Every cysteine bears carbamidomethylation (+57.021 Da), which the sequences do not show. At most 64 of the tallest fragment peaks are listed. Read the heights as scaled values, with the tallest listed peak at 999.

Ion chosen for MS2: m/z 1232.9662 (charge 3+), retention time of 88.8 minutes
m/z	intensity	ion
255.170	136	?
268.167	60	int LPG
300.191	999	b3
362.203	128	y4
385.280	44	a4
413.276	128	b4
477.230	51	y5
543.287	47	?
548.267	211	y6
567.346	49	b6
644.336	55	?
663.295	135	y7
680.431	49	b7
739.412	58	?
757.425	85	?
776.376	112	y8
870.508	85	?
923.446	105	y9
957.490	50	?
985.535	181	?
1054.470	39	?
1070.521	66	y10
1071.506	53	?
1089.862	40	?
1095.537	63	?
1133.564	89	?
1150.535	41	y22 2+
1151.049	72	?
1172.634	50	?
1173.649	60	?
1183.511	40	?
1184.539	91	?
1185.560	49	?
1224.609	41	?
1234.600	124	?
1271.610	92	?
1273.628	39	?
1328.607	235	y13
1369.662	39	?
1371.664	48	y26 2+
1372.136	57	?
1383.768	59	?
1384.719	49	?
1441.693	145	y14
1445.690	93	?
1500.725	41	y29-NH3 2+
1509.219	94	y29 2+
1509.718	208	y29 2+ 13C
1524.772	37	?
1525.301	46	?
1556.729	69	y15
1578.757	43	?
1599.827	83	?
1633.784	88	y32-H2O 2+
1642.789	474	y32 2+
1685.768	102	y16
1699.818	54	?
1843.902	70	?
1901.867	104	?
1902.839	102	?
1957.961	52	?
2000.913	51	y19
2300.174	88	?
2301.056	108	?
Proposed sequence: SLVLPGIGAFTIIDGNKVTDEDIGSNFFLDADSAGK
Match confidence: 0.99
PTMs: none
Elemental formula: C165H258N40O56
Monoisotopic mass: 3695.8570 Da
Mass error: +5.3 ppm
Bond coverage: 18 of 35
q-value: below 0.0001
Neutral mass: 3695.877 Da

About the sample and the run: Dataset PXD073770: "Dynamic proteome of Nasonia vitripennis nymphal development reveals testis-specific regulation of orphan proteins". Taxonomy: Nasonia vitripennis. Enzyme used for proteolysis: trypsin. These spectra were measured on Q Exactive HF.